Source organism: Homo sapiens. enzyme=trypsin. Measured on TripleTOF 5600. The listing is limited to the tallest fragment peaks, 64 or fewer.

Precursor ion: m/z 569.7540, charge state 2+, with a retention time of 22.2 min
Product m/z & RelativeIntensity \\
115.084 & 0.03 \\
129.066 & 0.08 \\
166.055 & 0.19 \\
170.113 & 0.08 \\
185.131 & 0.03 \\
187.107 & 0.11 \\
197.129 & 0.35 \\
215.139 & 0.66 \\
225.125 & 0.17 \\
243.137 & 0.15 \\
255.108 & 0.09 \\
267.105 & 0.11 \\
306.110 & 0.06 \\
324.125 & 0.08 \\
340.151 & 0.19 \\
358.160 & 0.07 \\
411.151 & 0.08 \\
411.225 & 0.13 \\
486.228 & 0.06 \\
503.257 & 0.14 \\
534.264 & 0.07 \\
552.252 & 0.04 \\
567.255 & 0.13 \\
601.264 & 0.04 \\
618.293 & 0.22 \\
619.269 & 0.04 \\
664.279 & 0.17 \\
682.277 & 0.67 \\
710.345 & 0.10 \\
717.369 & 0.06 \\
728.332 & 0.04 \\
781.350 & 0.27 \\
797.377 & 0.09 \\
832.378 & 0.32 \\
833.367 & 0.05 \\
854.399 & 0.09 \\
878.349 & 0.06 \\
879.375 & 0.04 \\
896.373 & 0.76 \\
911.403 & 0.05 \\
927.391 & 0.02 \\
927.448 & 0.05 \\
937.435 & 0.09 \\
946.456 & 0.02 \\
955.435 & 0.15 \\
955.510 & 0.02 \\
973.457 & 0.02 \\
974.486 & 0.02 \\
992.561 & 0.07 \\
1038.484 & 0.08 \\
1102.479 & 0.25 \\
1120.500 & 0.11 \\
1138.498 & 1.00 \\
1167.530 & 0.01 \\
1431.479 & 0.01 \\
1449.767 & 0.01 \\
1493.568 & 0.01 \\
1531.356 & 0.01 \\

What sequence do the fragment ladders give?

The precursor is at m/z 569.7540, its charge is 2+, and its neutral mass is 1137.493 Da.

Here is the y series, read from the C-terminus and starting from water plus a proton (19.018):
y1 166.055: +147.037 = M(+15.99)
y2 267.105: +101.050 = T
y3 324.125: +57.020 = G
y4 411.151: +87.026 = S
y5 567.255: +156.104 = R
y6 682.277: +115.022 = D
y7 781.350: +99.073 = V
y8 896.373: +115.023 = D
MH+ exceeds the last y ion by 242.13, corresponding to a mass that would fit E + L/I, or K + N

In the b series, reading runs from the N-terminus and begins at a proton (1.007):
b2 243.137: +242.130 = a mass that would fit E + L/I, or K + N
b3 358.160: +115.023 = D
b? 973.457: +615.297 = a gap, left open
Subtracting water and the last b ion from MH+: 147.03 = M(+15.99)

Together the steps give {242.130}DVDRSGTM[Oxidation], with each open stretch written as its mass.

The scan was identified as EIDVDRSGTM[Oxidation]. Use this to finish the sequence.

242.130: EI, 242.127 by calculation
The peptide's calculated mass is 1137.497 Da.

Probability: 99%
Ions assigned: y1+ = 166.055, a2+ = 215.139, b2-H2O+ = 225.125, b2+ = 243.137, y2+ = 267.105, y3-H2O+ = 306.110, y3+ = 324.125, b3-H2O+ = 340.151, b3+ = 358.160, y4+ = 411.151, internal DVDR = 486.228, y5-CH4SO+ = 503.257, y5+ = 567.255, y6-H2O+ = 664.279, y6+ = 682.277, b6-H2O+ = 710.345, y7+ = 781.350, b7-H2O+ = 797.377, y8-CH4SO+ = 832.378, b8-H2O+ = 854.399, y8+ = 896.373, b9-H2O+ = 955.435, b9+ = 973.457, p+ = 1138.498